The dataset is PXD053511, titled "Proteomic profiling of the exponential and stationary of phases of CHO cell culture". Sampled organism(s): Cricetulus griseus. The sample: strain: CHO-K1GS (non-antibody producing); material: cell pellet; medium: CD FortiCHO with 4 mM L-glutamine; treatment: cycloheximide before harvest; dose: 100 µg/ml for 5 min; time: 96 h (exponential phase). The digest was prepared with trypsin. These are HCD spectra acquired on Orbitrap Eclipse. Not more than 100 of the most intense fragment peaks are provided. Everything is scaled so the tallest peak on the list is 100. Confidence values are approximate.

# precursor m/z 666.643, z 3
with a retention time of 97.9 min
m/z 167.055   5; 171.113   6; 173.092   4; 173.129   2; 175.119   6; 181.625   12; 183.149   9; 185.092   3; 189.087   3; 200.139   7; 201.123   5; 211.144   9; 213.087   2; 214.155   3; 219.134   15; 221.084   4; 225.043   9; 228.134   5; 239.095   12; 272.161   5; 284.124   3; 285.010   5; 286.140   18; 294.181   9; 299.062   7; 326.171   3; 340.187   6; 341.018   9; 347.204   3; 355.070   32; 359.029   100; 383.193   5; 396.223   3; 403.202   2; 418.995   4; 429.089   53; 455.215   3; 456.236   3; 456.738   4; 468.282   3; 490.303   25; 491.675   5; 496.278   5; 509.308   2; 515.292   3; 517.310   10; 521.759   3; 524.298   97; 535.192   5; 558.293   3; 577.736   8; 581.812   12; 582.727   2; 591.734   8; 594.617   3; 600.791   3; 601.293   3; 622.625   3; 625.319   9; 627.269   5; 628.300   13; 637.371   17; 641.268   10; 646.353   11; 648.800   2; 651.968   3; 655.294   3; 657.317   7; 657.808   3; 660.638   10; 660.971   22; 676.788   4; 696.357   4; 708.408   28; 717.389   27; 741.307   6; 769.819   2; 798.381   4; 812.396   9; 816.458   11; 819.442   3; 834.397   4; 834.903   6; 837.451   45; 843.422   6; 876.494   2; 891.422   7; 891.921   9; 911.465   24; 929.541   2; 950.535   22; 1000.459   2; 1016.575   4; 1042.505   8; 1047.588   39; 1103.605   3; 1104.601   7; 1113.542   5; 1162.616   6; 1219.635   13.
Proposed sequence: DTNGENIAESLVAEGLATR + a calcium ion in place of two protons (+37.947 Da) (site open), 40%
Peak annotations: {"717.389": "y(7)", "660.971": "precursor-NH3+++", "628.300": "y(18)+++", "646.353": "y(6)", "816.458": "y(8)", "517.310": "y(5)", "660.638": "precursor-H2O+++", "891.921": "y(17)++ M+1", "891.422": "y(17)++", "834.903": "y(16)++ M+1", "175.119": "y(1)", "834.397": "y(16)++", "1016.575": "y(10)", "189.087": "a(2)", "594.617": "y(17)+++", "347.204": "y(3)", "929.541": "y(9)"}